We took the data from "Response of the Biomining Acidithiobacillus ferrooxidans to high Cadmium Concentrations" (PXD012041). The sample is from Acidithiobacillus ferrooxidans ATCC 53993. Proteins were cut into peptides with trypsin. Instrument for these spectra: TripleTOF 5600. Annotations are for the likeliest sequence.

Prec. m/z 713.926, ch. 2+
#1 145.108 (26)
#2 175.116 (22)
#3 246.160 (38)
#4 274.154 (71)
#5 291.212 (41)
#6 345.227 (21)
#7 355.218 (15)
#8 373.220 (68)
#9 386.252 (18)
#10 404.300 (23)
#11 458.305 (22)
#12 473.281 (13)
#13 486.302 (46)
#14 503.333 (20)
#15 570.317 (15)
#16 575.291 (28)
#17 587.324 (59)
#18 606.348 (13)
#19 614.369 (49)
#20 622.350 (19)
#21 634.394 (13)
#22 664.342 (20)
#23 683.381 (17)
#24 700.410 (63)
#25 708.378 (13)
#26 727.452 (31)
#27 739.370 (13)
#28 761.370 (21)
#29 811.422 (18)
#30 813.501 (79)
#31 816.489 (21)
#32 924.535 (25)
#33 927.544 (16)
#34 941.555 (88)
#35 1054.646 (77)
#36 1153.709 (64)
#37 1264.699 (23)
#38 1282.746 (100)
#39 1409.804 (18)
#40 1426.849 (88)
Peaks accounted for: intact tag 145.108, y1 175.116, a1 246.160, b1 274.154, a2 345.227, b2 373.220, a3 458.305, b3 486.302, y5 587.324, b4 614.369, y6-17 683.381, y6 700.410, b5 727.452, y7 813.501, y8-17 924.535, y8 941.555, y9 1054.646, y10 1153.709, precursor 1426.849
Peptide matches:
1. (+144.10)-EVLQLLGNLQR	0.99
PTMs: an iTRAQ 4-plex tag on the N-terminus | Matched intensity: 66% | Bonds covered: 7 of 10 | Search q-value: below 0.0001 | Neutral mass: 1425.837 Da | Residues whose order the peaks leave open: G7-Q10